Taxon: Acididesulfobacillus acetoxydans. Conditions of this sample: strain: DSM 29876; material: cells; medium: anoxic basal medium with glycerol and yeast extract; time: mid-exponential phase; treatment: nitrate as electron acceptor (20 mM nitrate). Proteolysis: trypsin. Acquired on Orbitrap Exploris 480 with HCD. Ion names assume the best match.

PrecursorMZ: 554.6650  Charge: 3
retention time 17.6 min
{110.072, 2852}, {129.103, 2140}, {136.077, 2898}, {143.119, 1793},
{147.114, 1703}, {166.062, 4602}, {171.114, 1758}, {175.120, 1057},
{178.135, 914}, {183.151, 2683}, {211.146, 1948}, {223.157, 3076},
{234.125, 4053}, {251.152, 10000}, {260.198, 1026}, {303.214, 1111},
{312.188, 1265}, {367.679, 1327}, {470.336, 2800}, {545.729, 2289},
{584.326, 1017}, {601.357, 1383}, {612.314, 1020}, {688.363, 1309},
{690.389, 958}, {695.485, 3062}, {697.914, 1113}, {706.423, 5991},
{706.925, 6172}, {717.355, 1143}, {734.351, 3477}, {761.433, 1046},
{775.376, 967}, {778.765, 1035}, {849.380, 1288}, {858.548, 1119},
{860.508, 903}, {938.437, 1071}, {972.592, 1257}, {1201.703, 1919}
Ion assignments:
110.072  H immonium
129.103  y1-H2O
136.077  Y immonium
147.114  y1
183.151  internal-PL-CO
211.146  internal-PL
223.157  a2
251.152  b2
260.198  y2
470.336  y4
601.357  y10(2+)
695.485  y6
697.914  y12-NH3(2+)
706.423  y12(2+)
706.925  y12(2+) M+1
858.548  y7
972.592  y8
1201.703  y10
Candidates, best first:
  LHPLTQNYPKPLLK - 99%
Modifications: none
Mass error: +4.0 ppm
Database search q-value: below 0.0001
Organism: Acididesulfobacillus acetoxydans
Stretches of unproven order: L1-H2, P3-L4, T5-Q6, P9-K10, P11-L12